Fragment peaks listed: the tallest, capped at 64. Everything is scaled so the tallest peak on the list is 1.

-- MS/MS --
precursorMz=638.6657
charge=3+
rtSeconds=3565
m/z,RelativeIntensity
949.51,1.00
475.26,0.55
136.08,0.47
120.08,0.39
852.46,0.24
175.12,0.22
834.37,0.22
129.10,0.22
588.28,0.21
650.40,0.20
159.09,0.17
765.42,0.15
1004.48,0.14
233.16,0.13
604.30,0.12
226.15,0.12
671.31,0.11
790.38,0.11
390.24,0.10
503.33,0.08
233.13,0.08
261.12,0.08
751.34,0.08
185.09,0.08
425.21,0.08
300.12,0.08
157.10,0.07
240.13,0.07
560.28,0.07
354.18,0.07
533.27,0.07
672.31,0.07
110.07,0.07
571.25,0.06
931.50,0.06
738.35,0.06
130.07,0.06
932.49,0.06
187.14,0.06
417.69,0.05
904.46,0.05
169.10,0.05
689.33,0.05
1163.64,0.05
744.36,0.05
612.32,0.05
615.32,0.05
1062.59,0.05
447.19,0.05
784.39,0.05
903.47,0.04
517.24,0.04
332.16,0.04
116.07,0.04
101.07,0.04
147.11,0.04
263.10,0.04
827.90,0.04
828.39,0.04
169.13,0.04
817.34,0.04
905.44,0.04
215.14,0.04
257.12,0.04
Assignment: YPAANAYTIPSDFISKR (confidence 99%)
PTMs: none
Chemical formula: C88H132N22O26
Monoisotopic mass: 1912.9683 Da
Precursor mass error: +3.6 ppm
Cleavages seen: 13 of 16
Precursor neutral mass: 1912.975 Da
Order taken from the database: Y1-P2, A4-N5, S15-K16
Fragment matches:
120.08: Imm-F
136.08: Imm-Y
157.10: int. PS-CO
169.10: int. PA
175.12: y1
185.09: int. PS
187.14: int. TI-CO
215.14: int. TI
233.13: a2
240.13: int. PAA
257.12: int. AAN
261.12: b2
263.10: int. DF
300.12: int. PSD
332.16: b3
354.18: int. PAAN
390.24: y3
425.21: int. PAANA
447.19: int. PSDF
475.26: y8(2+)
503.33: y4
517.24: b5
560.28: a6
571.25: b6-NH3
588.28: b6
650.40: y5
751.34: b7
765.42: y6
834.37: b8-H2O
852.46: y7
931.50: y8-H2O
949.51: y8
1062.59: y9
1163.64: y10

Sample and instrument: Material from Homo sapiens was analysed. The sample: material: ejaculated spermatozoa. Protein cleavage by trypsin. The spectra were recorded with HCD fragmentation.